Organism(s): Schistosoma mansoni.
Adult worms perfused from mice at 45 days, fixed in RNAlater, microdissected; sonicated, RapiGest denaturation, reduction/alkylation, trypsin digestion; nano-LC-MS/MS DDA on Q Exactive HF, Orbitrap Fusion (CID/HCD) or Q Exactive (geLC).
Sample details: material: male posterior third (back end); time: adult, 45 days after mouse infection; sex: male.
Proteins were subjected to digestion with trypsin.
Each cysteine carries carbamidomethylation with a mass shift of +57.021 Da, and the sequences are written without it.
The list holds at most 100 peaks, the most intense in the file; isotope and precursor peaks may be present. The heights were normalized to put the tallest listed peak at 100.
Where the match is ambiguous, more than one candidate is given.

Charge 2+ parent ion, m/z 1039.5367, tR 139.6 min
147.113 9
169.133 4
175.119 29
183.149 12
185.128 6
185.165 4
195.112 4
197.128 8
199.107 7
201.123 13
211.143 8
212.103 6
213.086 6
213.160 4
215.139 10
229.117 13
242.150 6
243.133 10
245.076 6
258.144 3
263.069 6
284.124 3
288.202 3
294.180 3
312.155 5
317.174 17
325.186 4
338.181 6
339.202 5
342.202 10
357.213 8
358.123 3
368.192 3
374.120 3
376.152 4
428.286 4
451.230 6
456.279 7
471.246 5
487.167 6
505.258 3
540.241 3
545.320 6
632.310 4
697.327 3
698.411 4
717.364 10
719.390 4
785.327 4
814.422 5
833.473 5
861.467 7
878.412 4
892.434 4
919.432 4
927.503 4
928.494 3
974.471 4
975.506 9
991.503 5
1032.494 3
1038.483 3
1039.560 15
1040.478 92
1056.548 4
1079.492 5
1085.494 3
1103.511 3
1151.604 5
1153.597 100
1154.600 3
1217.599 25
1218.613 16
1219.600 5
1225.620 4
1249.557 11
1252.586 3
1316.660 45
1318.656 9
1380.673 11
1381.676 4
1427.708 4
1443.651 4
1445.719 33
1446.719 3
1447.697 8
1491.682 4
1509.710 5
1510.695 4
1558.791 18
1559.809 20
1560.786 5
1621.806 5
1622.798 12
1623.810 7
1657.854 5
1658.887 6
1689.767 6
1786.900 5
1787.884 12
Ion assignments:
y1	175.119
b2-NH3	211.143
b3-H2O	339.202
int. EVL	342.202
b3	357.213
a4	428.286
b4	456.279
b8-NH3^2	471.246
y4	545.320
b6	698.411
y7-CH4SO	814.422
a7	833.473
b7	861.467
y7	878.412
y8-CH4SO	927.503
y8-NH3	974.471
y16^2	975.506
y8	991.503
y9-CH4SO	1056.548
y9-NH3	1103.511
y10-CH4SO	1153.597
y10-CH4SO 13C	1154.600
y10	1217.599
y10 13C	1218.613
y11-CH4SO	1316.660
y11	1380.673
y11 13C	1381.676
y12-H2O	1491.682
y12	1509.710
y13-CH4SO	1558.791
y13	1622.798
y13 13C	1623.810
y14-CH4SO	1657.854
y15-CH4SO	1786.900
Best match: KVEVLEYPELGM[Oxidation]EAIWR
Conf.: 99%
Other possibilities: none close
Mods: oxidation on M12
Formula: C95H148N22O28S
Monoisotopic mass: 2077.0554 Da
Error: +1.7 ppm
Share of listed intensity explained: 43%
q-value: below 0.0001
Observed mass: 2077.059 Da
Order not fixed by the main ion series: V2-E3, P8-E9, G11-E13, A14-W16